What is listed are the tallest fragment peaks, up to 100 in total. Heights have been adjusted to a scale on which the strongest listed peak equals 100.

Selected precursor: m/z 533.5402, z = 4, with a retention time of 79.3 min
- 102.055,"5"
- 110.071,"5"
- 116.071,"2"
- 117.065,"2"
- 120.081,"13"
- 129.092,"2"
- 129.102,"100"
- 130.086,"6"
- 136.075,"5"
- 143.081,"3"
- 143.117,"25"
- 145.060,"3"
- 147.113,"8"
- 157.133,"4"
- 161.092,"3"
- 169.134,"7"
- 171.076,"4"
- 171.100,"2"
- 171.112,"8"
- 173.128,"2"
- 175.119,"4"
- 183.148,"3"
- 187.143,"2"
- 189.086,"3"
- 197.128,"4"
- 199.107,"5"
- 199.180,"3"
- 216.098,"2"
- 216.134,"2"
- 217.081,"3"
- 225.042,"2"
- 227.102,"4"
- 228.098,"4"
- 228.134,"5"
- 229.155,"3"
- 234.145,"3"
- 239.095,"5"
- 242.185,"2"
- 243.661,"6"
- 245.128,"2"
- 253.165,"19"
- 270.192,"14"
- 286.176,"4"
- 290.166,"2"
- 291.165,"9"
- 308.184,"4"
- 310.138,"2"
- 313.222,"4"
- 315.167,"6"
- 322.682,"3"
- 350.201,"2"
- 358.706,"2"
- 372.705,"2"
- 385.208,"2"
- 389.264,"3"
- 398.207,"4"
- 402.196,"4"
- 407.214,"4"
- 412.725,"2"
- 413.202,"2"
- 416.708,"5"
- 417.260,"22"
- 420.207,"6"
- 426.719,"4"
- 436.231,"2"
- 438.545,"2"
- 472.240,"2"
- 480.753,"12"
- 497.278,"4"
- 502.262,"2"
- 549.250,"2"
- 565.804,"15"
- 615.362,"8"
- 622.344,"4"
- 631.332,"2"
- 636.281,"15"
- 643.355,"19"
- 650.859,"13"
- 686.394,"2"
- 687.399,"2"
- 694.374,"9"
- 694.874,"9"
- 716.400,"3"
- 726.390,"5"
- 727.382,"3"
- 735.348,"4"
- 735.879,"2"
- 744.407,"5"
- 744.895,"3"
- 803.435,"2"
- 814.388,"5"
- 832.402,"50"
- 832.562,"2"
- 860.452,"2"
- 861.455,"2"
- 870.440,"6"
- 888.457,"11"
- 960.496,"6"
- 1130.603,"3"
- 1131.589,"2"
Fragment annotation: 147.113: y1 +K, 234.145: y2 +S, 291.165: y3 +G, 420.207: y4 +E, 549.250: y5 +E, 636.281: y6 +S, 735.348: y7 +V, 832.402: y8 +P, 416.708: y8²⁺, 960.496: y9 +K, 480.753: y9²⁺, 1130.603: y11 +GI, 565.804: y11²⁺, 622.344: y12²⁺ +I, 650.859: y13²⁺ +G, 694.374: y14²⁺ +S, 744.895: y15²⁺ +T, 270.192: b2 +IR, 417.260: b3 +F, 643.355: b5 +PE, 744.407: b6 +T, 372.705: b6²⁺, 888.457: b8 +SG, 129.102: y1-H2O, 130.086: y1-NH3, 216.134: y2-H2O, 402.196: y4-H2O, 814.388: y8-H2O, 472.240: y9-NH3²⁺, 253.165: b2-NH3, 726.390: b6-H2O, 727.382: b6-NH3, 407.214: b7-H2O²⁺, 870.440: b8-H2O, 389.264: a3, 615.362: a5, 117.065: int SG-CO, 143.117: int GI-CO, 145.060: int SG, 161.092: int TS-CO, 169.134: int PV-CO, 171.076: int TS-H2O, 171.112: int GI, 189.086: int TS, 197.128: int PV, 199.107: int PE-CO, 217.081: int SE, 227.102: int PE, 228.134: int GIG, 242.185: int IK, 245.128: int FP, 315.167: int SGIG, 413.202: int PVSE, 102.055: Imm-E, 120.081: Imm-F, 694.874: y14²⁺ 13C
Match: IRFPETSGIGIKPVSEEGSK
P(correct): 99%
Chemical formula: C94H155N25O31 | Monoisotopic mass: 2130.1321 Da | Cleavages seen: 16 of 19 | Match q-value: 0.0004

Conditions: Proteolysis: trypsin. The mass spectrometer used was Q Exactive, with HCD as the fragmentation method.